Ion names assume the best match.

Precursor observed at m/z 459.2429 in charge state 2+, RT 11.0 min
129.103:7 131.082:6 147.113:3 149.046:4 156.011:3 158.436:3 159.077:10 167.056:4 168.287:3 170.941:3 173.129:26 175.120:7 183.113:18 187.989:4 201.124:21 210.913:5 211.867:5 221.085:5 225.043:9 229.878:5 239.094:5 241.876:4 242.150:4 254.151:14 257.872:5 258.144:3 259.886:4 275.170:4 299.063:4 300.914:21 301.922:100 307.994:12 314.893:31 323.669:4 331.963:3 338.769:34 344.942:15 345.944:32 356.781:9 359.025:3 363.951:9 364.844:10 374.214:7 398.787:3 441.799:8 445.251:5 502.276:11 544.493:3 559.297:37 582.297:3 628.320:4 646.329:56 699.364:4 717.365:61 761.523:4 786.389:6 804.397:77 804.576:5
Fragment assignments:
y1 +R 175.120
y3 +AQ 374.214
y4 +A 445.251
y5 +G 502.276
y6 +G 559.297
y7 +S 646.329
y7(2+) 323.669
y8 +A 717.365
y9 +S 804.397
b2 +IS 201.124
y7-18 628.320
y8-18 699.364
y9-18 786.389
b2-18 183.113
b3-18 254.151
a2 173.129
internal SA-28 131.082
internal SA 159.077
Proposed peptide: ISASGGAAQR (99%)
Calculated mass: 916.4726 Da | Matched intensity: 48% | Order not shown by the fragments: A8-Q9

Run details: Digestion was done with trypsin. Fragmentation by HCD; spectra measured on LTQ Orbitrap Elite.